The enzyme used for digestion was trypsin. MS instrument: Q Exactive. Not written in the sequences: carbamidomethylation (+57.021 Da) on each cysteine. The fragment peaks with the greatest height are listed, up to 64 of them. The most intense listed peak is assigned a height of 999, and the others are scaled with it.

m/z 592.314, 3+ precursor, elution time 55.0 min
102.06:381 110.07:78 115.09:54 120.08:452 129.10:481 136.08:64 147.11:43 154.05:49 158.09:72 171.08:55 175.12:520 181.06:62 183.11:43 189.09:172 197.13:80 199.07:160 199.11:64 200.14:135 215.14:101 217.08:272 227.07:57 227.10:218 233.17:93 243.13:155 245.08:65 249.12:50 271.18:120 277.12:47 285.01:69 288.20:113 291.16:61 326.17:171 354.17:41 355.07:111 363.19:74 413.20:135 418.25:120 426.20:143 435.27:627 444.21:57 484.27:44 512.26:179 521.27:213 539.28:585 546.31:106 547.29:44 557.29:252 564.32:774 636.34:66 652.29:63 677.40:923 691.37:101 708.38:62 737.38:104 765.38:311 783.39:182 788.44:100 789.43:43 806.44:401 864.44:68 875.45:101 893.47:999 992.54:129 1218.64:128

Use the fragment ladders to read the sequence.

The neutral mass calculated from the precursor m/z 592.314 and charge 3+ is 1773.920 Da.

y-ion series, C-terminus onward, starting at 19.018 (water plus a proton):
y1 175.12: +156.10 = R
y2 288.20: +113.08 = L/I
y3 435.27: +147.07 = F
y4 564.32: +129.05 = E
y5 677.40: +113.08 = L/I
y6 806.44: +129.04 = E
y7 893.47: +87.03 = S
y8 992.54: +99.07 = V
y10 1218.64: +226.10 = a gap that may be E + P (this step gives no order)
Going from the last y ion to the whole peptide (MH+): 556.29 = unidentified residues

b series from the N-terminal end, starting value H+ (1.007):
b2 245.08: +244.07 = a gap that may be D + E, or M(+15.99) + P (this step gives no order)
b4 444.21: +199.13 = a gap that may be A + K (this step gives no order)
b5 557.29: +113.08 = L/I
b7 783.39: +226.10 = a gap that may be E + P (this step gives no order)

These steps get as far as [244.07 Da][199.13 Da]L[226.10 Da]VSELEFLR, leaving the gaps open. L = Leu or Ile.

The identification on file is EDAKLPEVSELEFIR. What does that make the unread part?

Gap 244.07 -> ED (244.070)
Gap 199.13 -> AK (199.132)
Gap 226.10 -> PE (226.095)
The whole peptide comes to 1773.915 Da, against 1773.920 measured.

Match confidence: 99%
Marked peaks: 175.12 is y1 | 288.20 is y2 | 435.27 is y3 | 564.32 is y4 | 677.40 is y5 | 806.44 is y6 | 893.47 is y7 | 992.54 is y8 | 1218.64 is y10 | 245.08 is b2 | 444.21 is b4 | 557.29 is b5 | 783.39 is b7 | 158.09 is y1-NH3 | 271.18 is y2-NH3 | 418.25 is y3-NH3 | 546.31 is y4-H2O | 788.44 is y6-H2O | 227.07 is b2-H2O | 426.20 is b4-H2O | 539.28 is b5-H2O | 636.34 is b6-H2O | 765.38 is b7-H2O | 864.44 is b8-H2O | 102.06 is a1 | 217.08 is a2 | 199.11 is internal PE-CO | 200.14 is internal AK | 215.14 is internal EL-CO | 227.10 is internal PE | 243.13 is internal EL | 249.12 is internal EF-CO | 277.12 is internal EF | 326.17 is internal PEV | 120.08 is imm. F